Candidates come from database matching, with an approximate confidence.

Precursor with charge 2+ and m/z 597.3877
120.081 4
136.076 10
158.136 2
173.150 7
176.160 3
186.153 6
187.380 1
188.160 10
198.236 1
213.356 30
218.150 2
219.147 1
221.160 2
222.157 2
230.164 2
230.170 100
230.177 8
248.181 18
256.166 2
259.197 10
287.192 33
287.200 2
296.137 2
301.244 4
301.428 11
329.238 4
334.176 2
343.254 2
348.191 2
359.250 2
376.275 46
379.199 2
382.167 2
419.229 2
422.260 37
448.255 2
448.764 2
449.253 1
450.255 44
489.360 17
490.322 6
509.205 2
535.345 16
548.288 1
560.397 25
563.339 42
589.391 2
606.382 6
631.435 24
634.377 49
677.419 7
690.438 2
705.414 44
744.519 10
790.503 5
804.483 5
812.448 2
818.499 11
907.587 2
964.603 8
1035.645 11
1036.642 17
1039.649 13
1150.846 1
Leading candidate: [+229.1629]-GYLAAIK[+229.1629] (prob. 0.99)
Modifications: a TMT 6/10/11-plex tag on the N-terminus and a TMT 6/10/11-plex tag on K7
Calculated monoisotopic mass: 1192.7585 Da
Mass error: +1.9 ppm
Intensity explained: 73%
Cleavages seen: 6 of 6
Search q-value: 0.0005
Observed mass: 1192.761 Da
Order taken from the database: none
Matched peaks: 136.076 (immonium Y) | 230.170 (whole tag) | 256.166 (internal LAA) | 259.197 (a1) | 287.192 (b1) | 348.191 (internal YLA) | 359.250 (y1-NH3) | 376.275 (y1) | 419.229 (internal YLAA) | 422.260 (a2) | 450.255 (b2) | 489.360 (y2) | 535.345 (a3) | 560.397 (y3) | 563.339 (b3) | 606.382 (a4) | 631.435 (y4) | 634.377 (b4) | 677.419 (a5) | 705.414 (b5) | 744.519 (y5) | 790.503 (a6) | 818.499 (b6) | 907.587 (y6)

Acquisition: Sample from Mus musculus. The proteins had been digested by trypsin. How were the spectra acquired? On Q Exactive HF, using HCD.